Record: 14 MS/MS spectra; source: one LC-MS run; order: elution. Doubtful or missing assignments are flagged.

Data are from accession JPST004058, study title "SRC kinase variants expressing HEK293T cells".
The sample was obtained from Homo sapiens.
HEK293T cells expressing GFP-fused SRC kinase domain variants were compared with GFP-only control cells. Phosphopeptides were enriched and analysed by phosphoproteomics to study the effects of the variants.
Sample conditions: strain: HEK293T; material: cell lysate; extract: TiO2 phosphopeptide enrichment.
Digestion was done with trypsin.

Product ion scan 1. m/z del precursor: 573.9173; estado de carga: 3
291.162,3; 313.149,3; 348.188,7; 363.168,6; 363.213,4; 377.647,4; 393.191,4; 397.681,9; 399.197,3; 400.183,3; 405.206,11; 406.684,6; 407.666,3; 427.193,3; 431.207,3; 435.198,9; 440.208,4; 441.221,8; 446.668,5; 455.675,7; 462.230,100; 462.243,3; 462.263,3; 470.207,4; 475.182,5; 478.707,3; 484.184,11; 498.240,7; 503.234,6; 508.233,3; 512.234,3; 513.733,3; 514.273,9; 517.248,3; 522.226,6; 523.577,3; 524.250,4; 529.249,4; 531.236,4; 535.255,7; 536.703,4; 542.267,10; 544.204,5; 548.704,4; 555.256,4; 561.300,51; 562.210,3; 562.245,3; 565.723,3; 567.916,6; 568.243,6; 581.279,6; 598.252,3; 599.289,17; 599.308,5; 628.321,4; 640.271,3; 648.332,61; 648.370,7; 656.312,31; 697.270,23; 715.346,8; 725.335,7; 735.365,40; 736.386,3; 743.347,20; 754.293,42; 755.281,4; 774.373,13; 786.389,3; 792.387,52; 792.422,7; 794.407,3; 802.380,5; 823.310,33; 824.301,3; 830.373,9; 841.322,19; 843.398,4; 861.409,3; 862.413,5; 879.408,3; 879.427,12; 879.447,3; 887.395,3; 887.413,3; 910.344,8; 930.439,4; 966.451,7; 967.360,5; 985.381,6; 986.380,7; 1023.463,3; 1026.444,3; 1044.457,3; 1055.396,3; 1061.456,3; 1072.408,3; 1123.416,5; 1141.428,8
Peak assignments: 291.162: y3 | 348.188: y4 | 377.647: b7^2 | 405.206: y5 | 431.207: y11-H2O^2 | 440.208: y11^2 | 441.221: b4-H3PO4 | 455.675: b9-H2O^2 | 462.230: y6 | 484.184: b10-H2O^2 | 503.234: y13-H2O^2 | 512.234: y13^2 | 531.236: b12-H3PO4^2 | 536.703: b11^2 | 542.267: b5-H3PO4 | 561.300: y7 | 567.916: precursor-H2O^3 | 568.243: precursor-NH3^3 | 599.289: b6-H3PO4 | 648.332: y8 | 656.312: b7-H3PO4 | 697.270: b6 | 735.365: y9 | 743.347: b8-H3PO4 | 754.293: b7 | 774.373: y10-H2O | 792.387: y10 | 823.310: b8-H2O | 824.301: b8-NH3 | 830.373: b9-H3PO4 | 841.322: b8 | 861.409: y11-H2O | 879.408: y11 | 887.395: b10-H3PO4 | 910.344: b9-H2O | 966.451: y12 | 967.360: b10-H2O | 985.381: b10 | 986.380: b10+i | 1023.463: y13 | 1055.396: b11-NH3 | 1061.456: b12-H3PO4 | 1072.408: b11 | 1141.428: b12-H2O
Interpretation: RTNS[Phospho]TGGSSGSSVGGGSGK - moderate; or RT[Phospho]NSTGGSSGSSVGGGSGK - very low; or RTNST[Phospho]GGSSGSSVGGGSGK - very low

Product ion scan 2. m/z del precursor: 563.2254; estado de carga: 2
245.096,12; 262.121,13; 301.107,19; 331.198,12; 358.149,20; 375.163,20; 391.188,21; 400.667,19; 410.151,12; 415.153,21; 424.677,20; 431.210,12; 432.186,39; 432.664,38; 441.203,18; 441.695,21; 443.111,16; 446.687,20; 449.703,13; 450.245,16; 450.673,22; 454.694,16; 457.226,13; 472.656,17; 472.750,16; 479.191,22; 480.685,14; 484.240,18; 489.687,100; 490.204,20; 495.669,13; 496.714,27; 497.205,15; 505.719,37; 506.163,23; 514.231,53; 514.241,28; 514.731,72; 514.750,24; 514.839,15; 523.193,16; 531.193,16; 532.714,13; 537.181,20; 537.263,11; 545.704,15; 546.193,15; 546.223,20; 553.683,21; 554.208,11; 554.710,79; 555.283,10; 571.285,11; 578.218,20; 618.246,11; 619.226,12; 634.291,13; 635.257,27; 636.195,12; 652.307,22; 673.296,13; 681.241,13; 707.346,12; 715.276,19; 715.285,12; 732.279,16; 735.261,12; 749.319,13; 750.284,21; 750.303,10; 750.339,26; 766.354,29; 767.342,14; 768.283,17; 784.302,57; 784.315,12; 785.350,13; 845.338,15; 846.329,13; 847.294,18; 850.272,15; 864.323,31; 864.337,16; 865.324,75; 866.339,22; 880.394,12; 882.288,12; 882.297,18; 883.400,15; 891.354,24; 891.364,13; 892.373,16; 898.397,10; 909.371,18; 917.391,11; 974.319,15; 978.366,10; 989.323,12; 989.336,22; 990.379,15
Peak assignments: 245.096: b2-NH3 | 262.121: b2 | 358.149: b6^2 | 432.664: y7^2 | 450.245: y4-H3PO4 | 480.685: y8-H2O^2 | 489.687: y8^2 | 514.231: precursor-H3PO4^2 | 531.193: y4-NH3 | 554.208: precursor-H2O^2 | 554.710: precursor-NH3^2 | 578.218: b5 | 635.257: y5 | 652.307: y6-H3PO4 | 715.276: b6 | 732.279: y6-H2O | 750.284: y6 | 766.354: y7-H3PO4 | 784.302: b7-H3PO4 | 846.329: y7-H2O | 847.294: y7-NH3 | 864.323: y7 | 880.394: y8-H3PO4 | 882.288: b7 | 978.366: y8
Interpretation: FNNDSHS[Phospho]PK - moderate; or FNNDS[Phospho]HSPK - very low

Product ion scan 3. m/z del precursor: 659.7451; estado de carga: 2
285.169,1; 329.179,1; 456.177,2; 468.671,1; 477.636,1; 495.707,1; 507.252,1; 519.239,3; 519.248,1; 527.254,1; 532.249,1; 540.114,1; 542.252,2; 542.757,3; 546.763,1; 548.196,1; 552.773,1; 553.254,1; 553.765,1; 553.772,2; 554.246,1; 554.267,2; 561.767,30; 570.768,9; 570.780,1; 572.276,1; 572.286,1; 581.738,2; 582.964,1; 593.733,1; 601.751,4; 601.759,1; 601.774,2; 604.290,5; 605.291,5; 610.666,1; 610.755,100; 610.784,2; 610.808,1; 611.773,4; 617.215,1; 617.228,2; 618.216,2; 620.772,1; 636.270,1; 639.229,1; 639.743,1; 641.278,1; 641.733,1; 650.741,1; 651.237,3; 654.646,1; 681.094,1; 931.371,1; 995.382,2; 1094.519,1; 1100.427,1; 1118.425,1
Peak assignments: 527.254: y9-H3PO4^2 | 548.196: b4 | 604.290: y5 | 610.755: precursor-H3PO4^2 | 617.215: b5-H3PO4 | 650.741: precursor-H2O^2 | 651.237: precursor-NH3^2 | 995.382: y8
Interpretation: S[Phospho]RSHS[Phospho]PMSNR - high
Explained intensity: 50%
Bond coverage: 3 of 9
Order not fixed by the main ion series: S1-R2, S3-H4, P6-R10

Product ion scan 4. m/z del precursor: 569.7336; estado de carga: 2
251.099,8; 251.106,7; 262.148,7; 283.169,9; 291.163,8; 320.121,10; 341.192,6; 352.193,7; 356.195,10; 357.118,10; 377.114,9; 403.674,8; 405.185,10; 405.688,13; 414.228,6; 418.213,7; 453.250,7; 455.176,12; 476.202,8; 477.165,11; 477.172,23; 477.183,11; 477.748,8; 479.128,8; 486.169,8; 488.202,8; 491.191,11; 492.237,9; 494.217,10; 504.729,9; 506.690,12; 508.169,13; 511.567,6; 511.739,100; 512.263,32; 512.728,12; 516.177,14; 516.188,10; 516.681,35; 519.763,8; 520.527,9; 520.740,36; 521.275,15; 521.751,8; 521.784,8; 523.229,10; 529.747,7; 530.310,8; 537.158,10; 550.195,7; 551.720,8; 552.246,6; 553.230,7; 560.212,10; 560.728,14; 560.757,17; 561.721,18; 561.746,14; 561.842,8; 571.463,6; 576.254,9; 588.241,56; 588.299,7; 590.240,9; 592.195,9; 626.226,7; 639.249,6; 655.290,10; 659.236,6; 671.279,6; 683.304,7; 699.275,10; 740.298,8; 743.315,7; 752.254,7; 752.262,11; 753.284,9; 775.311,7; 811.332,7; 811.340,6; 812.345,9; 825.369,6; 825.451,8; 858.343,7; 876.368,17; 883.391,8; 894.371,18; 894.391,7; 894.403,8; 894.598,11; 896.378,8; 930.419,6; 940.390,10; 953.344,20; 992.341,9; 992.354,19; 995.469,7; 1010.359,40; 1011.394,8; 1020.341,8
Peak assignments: 352.193: b4-H2O | 453.250: b5-H3PO4 | 477.172: y7^2 | 491.191: y3 | 520.740: precursor-H3PO4^2 | 560.728: precursor-H2O^2 | 588.241: y4 | 671.279: y5-H3PO4 | 894.371: b8-H3PO4 | 953.344: y7 | 992.354: b8 | 1010.359: y8
Interpretation: KGPST[Phospho]PY[Phospho]TK - moderate; or KGPS[Phospho]TPY[Phospho]TK - very low

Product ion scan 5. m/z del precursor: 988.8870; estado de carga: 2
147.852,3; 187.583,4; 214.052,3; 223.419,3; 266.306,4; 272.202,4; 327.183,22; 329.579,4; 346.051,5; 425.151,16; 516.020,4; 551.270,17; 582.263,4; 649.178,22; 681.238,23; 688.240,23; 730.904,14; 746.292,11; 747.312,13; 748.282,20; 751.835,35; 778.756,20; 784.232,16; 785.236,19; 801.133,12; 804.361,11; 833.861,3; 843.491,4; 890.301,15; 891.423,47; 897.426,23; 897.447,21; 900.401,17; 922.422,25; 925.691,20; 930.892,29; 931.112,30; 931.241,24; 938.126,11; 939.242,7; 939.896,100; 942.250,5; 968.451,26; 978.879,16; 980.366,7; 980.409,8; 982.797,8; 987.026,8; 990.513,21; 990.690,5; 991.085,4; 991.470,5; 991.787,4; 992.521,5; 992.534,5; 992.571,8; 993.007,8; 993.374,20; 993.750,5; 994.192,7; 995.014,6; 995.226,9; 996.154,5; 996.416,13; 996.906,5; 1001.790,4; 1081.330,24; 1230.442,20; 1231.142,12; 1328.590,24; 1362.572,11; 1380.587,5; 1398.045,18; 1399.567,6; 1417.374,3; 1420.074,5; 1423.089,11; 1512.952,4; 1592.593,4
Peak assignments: 327.183: b3-H3PO4 | 425.151: b3 | 551.270: y5 | 649.178: b5 | 897.426: y9 | 939.896: precursor-H3PO4^2 | 980.366: precursor-NH3^2 | 1328.590: y13
Interpretation: S[Phospho]RTGS[Phospho]ESSQTGTSTTSSR - very low; or S[Phospho]RT[Phospho]GSESSQTGTSTTSSR - very low; or SRT[Phospho]GS[Phospho]ESSQTGTSTTSSR - very low

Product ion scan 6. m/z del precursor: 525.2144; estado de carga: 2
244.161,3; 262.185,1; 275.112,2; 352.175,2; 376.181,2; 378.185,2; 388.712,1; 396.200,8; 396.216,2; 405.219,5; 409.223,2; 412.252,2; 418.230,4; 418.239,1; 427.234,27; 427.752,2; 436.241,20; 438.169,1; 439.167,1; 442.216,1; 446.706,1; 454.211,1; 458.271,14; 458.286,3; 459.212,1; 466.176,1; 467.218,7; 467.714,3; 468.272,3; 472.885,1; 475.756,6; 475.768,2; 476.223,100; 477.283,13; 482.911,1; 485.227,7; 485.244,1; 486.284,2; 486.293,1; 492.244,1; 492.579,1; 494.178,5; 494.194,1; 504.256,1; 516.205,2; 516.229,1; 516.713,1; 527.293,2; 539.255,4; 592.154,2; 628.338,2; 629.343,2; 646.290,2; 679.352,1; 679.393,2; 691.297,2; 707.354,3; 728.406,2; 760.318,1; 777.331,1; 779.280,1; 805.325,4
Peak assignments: 458.271: y4 | 476.223: precursor-H3PO4^2 | 494.178: b4-H3PO4 | 516.205: precursor-H2O^2 | 527.293: y5-H3PO4 | 592.154: b4 | 628.338: y6-H3PO4 | 777.331: b7-H3PO4
Interpretation: S[Phospho]RTS[Phospho]PVSR - high
Explained intensity: 42%
Bond coverage: 1 of 7
Order not fixed by the main ion series: S1-S4, P5-R8

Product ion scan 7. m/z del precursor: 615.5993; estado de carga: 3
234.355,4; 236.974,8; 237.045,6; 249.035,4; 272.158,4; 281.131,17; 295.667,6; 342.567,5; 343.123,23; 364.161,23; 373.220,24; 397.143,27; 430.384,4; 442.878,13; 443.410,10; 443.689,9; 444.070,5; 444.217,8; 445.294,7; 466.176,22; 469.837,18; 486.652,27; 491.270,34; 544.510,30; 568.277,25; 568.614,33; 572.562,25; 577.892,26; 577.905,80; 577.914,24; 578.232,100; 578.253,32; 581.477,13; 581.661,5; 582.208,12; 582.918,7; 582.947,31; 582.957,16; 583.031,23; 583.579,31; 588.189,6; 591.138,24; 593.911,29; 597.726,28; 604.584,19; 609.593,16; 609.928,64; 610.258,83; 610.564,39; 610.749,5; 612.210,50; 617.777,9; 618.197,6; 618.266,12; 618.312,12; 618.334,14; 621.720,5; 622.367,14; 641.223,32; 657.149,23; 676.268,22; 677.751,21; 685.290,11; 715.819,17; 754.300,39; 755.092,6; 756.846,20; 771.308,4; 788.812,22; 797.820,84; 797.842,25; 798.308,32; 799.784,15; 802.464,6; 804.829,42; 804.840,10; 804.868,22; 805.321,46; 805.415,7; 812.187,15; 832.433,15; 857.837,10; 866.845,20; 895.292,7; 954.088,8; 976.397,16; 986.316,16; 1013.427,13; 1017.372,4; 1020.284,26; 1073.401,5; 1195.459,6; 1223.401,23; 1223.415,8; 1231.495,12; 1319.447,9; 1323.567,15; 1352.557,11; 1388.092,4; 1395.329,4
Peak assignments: 364.161: y3 | 577.905: y14^3 | 582.947: precursor-H3PO4^3 | 609.593: precursor-H2O^3 | 609.928: precursor-NH3^3 | 610.258: precursor-NH3^3+i | 612.210: y9^2 | 622.367: b6 | 676.268: y10^2 | 754.300: y6 | 788.812: y13-H2O^2 | 797.820: y13^2 | 857.837: y14-NH3^2 | 1223.415: y9 | 1352.557: b11
Interpretation: IHSGVKPY[Phospho]EC[Carbamidomethyl]TEC[Carbamidomethyl]GK - high
Explained intensity: 28%
Bond coverage: 7 of 14
Order not fixed by the main ion series: S3-V5, P7-E9, C10-T11, C13-K15

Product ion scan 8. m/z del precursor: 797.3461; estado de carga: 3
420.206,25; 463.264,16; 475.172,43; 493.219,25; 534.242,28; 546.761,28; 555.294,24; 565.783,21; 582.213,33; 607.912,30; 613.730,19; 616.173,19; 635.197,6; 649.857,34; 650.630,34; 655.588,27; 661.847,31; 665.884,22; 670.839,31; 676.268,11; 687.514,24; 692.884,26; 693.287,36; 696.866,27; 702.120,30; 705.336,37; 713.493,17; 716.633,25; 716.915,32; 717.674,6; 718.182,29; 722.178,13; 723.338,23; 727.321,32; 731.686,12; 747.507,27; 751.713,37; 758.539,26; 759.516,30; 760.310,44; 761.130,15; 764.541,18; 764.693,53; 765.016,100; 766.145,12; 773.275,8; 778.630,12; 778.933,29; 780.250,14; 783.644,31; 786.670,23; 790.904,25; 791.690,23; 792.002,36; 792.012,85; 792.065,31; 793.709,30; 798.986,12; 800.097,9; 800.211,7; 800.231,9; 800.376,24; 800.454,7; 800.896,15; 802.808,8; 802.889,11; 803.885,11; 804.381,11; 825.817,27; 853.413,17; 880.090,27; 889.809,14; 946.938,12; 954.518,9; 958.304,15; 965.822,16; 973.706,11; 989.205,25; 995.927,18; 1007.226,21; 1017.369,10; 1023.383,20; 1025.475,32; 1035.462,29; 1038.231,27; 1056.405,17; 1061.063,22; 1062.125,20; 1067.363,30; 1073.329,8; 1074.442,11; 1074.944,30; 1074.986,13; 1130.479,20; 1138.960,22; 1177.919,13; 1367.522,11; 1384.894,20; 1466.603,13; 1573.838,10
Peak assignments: 463.264: y8^2 | 546.761: y9^2 | 676.268: b6 | 716.633: y18^3 | 723.338: y12-NH3^2 | 764.693: precursor-H3PO4^3 | 773.275: b7-H2O | 800.376: y13^2 | 1025.475: y18-H3PO4^2 | 1056.405: b9 | 1074.442: y18^2 | 1130.479: y19-NH3^2 | 1138.960: y19^2 | 1367.522: b12-H3PO4
Interpretation: LEASDC[Carbamidomethyl]DHQQNS[Phospho]PTLERPGR - high
Explained intensity: 13%
Bond coverage: 7 of 19
Order not fixed by the main ion series: A3-C6, H8-Q9, Q10-N11, P13-R20

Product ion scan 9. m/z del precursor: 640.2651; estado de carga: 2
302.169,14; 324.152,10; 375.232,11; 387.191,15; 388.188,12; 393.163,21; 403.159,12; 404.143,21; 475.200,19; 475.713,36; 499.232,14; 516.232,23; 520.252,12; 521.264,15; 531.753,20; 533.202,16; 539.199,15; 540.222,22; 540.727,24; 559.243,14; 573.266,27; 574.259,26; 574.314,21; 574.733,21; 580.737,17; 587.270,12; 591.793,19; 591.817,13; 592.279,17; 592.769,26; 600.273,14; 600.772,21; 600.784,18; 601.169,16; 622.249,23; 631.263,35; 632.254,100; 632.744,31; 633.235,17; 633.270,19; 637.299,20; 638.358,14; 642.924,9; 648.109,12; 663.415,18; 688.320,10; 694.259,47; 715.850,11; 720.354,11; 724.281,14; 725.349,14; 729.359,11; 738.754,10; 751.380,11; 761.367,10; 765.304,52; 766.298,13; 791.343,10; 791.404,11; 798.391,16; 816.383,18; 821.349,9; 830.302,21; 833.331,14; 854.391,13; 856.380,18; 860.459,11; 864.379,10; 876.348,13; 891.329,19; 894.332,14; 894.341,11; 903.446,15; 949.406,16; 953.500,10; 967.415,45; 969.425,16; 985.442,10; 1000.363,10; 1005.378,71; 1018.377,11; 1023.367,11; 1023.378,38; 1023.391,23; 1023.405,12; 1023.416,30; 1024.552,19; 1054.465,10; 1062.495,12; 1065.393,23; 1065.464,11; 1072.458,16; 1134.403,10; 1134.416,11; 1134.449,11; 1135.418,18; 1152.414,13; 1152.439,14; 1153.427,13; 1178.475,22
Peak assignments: 302.169: b3 | 375.232: y3 | 533.202: y9^2 | 580.737: y10-H2O^2 | 631.263: precursor-H2O^2 | 637.299: y5 | 891.329: y7 | 967.415: y9-H3PO4 | 1000.363: b9-H2O | 1018.377: b9 | 1065.393: y9 | 1178.475: y10
Interpretation: TLSSS[Phospho]SM[Oxidation]DLSR - low; or TLSSSS[Phospho]M[Oxidation]DLSR - low; or TLSS[Phospho]SSM[Oxidation]DLSR - very low

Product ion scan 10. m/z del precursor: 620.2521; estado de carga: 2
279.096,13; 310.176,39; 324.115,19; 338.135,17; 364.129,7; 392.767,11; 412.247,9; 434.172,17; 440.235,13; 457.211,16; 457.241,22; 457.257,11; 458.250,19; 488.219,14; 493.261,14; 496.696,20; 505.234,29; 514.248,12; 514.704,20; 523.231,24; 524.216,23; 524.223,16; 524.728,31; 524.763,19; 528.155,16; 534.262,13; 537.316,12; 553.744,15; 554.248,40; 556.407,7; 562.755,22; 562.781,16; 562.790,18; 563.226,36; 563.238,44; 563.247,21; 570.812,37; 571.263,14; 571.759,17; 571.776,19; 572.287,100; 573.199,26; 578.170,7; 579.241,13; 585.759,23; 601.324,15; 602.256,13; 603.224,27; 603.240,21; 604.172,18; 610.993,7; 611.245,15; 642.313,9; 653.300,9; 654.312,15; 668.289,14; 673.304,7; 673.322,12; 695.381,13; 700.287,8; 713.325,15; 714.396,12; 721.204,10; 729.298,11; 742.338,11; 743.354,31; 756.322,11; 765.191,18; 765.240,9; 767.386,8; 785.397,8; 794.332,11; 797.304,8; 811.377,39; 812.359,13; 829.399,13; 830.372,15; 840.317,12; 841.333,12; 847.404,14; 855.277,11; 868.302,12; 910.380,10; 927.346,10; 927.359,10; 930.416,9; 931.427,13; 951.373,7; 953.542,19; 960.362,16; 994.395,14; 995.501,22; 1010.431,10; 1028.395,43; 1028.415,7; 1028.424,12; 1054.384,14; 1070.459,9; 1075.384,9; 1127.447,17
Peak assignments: 310.176: y2 | 457.241: y3 | 514.248: y9-H3PO4^2 | 514.704: y8^2 | 563.226: y9^2 | 571.263: precursor-H3PO4^2 | 611.245: precursor-H2O^2 | 673.322: y5 | 742.338: y6-H3PO4 | 765.240: b7-H2O | 840.317: y6 | 927.346: y7 | 930.416: y8-H3PO4 | 1028.395: y8 | 1075.384: b9-H2O
Interpretation: NPTSS[Phospho]SEFYK - high; or NPTSSS[Phospho]EFYK - very low
Explained intensity: 16%
Bond coverage: 7 of 9
Order not fixed by the main ion series: S6-E7, Y9-K10

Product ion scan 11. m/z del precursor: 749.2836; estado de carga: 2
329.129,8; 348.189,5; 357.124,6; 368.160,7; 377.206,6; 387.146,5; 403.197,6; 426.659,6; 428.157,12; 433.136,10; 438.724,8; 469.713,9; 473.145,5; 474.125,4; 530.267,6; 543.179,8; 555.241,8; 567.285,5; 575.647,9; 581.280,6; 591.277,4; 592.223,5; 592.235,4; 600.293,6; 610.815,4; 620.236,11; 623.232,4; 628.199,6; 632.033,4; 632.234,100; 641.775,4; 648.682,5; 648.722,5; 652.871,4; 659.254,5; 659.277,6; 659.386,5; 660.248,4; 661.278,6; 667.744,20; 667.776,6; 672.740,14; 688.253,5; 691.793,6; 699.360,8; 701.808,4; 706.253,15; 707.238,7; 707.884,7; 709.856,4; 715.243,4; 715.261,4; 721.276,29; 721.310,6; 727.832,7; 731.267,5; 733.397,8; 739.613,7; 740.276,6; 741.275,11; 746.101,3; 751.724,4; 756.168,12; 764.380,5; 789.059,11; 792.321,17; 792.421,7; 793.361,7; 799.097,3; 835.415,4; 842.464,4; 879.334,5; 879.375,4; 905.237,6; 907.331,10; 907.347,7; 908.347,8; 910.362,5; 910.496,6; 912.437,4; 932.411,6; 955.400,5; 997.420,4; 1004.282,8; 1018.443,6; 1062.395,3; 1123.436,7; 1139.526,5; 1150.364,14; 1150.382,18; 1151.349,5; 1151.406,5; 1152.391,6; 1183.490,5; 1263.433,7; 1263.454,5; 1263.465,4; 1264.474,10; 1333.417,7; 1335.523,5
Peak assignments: 348.189: b3 | 377.206: y3 | 428.157: int. ALY[Phospho] | 474.125: int. TY[Phospho]E | 620.236: y4 | 623.232: y9-H2O^2 | 632.234: y9^2 | 667.744: y10^2 | 706.253: b5 | 721.276: y5 | 740.276: precursor-H2O^2 | 792.321: y6 | 907.347: y7 | 1150.382: y8 | 1263.454: y9 | 1333.417: b10-H2O
Interpretation: YALY[Phospho]DATY[Phospho]ETK - very high
Explained intensity: 34%
Bond coverage: 8 of 10
Order not fixed by the main ion series: E9-K11

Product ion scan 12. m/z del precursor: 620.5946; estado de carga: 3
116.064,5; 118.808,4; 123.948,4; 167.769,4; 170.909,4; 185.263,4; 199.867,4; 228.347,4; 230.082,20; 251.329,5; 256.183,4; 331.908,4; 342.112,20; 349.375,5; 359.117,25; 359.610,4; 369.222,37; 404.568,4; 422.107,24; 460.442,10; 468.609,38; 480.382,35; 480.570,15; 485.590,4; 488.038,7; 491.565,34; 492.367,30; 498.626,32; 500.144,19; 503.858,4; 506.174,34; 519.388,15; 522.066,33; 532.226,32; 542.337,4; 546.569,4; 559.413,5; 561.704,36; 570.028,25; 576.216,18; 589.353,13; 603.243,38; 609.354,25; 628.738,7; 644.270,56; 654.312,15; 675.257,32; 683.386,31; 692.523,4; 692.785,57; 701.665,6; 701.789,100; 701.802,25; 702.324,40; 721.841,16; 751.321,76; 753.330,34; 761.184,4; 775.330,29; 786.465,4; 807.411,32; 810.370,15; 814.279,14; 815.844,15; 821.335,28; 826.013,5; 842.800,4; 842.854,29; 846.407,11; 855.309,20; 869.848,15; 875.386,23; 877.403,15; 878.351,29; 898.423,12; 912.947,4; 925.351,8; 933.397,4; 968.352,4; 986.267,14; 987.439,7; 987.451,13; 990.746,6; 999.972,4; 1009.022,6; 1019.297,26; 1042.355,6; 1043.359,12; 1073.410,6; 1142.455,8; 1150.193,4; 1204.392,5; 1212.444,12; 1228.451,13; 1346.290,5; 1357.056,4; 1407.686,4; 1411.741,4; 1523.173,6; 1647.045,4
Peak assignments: 359.117: b3 | 644.270: y10^2 | 692.785: y11-H2O^2 | 701.789: y11^2 | 751.321: y12^2 | 815.844: y13^2 | 855.309: b8-H2O | 987.439: y7
Interpretation: DNEVDGQDY[Phospho]HFVVSR - high
Explained intensity: 21%
Bond coverage: 5 of 14
Order not fixed by the main ion series: D1-N2, G6-D8, Y9-R15

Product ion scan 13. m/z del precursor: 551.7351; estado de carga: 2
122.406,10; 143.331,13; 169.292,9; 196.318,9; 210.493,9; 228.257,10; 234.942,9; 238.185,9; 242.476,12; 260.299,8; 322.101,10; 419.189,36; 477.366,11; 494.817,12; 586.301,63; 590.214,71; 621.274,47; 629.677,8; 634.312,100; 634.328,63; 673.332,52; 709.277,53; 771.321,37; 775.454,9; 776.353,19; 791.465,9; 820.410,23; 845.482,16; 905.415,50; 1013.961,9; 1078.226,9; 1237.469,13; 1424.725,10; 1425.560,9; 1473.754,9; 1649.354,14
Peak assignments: 419.189: b4 | 586.301: y6-H3PO4 | 621.274: b6 | 673.332: y7-H3PO4 | 771.321: y7 | 820.410: y8-H3PO4
Interpretation: SPFSMAAS[Phospho]PK - high
Explained intensity: 30%
Bond coverage: 3 of 9
Order not fixed by the main ion series: S1-F3, M5-A6, A7-K10

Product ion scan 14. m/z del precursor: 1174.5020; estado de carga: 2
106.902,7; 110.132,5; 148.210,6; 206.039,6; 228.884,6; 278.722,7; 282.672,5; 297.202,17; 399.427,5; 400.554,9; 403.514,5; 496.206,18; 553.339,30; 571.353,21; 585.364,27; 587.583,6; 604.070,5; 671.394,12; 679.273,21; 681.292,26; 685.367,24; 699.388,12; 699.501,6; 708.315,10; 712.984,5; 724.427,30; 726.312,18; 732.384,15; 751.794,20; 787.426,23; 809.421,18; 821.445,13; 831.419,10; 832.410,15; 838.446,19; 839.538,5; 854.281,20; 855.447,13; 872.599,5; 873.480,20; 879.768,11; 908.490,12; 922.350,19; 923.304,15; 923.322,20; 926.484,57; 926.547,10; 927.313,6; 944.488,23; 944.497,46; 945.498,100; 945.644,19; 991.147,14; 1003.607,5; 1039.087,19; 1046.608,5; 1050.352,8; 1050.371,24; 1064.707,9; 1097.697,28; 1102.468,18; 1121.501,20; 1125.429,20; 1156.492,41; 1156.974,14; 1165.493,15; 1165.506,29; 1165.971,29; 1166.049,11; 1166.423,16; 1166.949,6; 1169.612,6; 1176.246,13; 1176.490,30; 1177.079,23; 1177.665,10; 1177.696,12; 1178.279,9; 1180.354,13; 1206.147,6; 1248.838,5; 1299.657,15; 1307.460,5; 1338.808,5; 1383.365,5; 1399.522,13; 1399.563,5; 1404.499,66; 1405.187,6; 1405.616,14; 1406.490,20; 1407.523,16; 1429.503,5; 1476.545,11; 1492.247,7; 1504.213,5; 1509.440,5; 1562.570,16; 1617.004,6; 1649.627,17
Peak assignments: 671.394: a6 | 679.273: y6 | 699.388: b6 | 855.447: b8-H2O | 926.484: b9-H2O | 944.497: b9 | 1050.352: y8 | 1165.493: precursor-H2O^2 | 1165.971: precursor-NH3^2 | 1169.612: b11 | 1307.460: y10 | 1404.499: y11 | 1562.570: y13 | 1649.627: y14
Interpretation: LLLEETSSAPQEQY[Phospho]GEC[Carbamidomethyl]GEK - high
Explained intensity: 20%
Bond coverage: 7 of 19
Order not fixed by the main ion series: L1-T6, S8-A9, Q13-Y14, G15-K20